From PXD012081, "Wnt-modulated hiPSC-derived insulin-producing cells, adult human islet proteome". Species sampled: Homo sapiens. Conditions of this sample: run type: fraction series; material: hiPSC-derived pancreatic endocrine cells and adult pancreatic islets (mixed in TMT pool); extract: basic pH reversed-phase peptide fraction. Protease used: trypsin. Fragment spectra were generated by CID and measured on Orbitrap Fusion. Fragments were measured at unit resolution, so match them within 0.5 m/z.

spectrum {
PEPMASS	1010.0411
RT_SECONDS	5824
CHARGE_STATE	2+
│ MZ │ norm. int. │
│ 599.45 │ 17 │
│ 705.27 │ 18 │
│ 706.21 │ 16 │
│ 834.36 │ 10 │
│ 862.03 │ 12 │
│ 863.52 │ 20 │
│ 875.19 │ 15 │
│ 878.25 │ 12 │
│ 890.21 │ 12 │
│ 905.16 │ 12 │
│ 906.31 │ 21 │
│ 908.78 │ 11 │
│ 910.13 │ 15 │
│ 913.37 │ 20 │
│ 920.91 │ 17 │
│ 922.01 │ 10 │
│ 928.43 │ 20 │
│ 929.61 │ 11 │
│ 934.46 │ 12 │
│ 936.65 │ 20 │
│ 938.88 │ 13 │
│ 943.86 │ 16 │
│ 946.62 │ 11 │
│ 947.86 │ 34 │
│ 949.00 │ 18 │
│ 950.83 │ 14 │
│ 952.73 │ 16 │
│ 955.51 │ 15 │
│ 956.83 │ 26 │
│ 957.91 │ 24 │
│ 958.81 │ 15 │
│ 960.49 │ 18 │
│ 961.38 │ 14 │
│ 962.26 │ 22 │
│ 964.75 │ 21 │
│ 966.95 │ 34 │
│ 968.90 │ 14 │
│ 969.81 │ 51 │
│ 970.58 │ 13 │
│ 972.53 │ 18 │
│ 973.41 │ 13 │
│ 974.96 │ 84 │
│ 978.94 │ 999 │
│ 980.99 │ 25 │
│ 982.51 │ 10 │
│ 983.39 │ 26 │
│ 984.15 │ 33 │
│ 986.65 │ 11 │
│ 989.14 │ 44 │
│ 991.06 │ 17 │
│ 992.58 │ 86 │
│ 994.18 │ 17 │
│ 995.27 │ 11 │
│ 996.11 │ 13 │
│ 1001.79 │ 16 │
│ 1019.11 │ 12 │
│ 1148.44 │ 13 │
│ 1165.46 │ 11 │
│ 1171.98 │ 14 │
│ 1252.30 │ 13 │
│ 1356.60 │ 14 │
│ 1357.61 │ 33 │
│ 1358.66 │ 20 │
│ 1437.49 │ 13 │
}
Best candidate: [TMT6plex]-ASM[Oxidation]QPIQIAEGTGITTR, 80% / anything else, 20%
Observed mass: 2018.068 Da
Identified fragments: b7-H2O at 983.39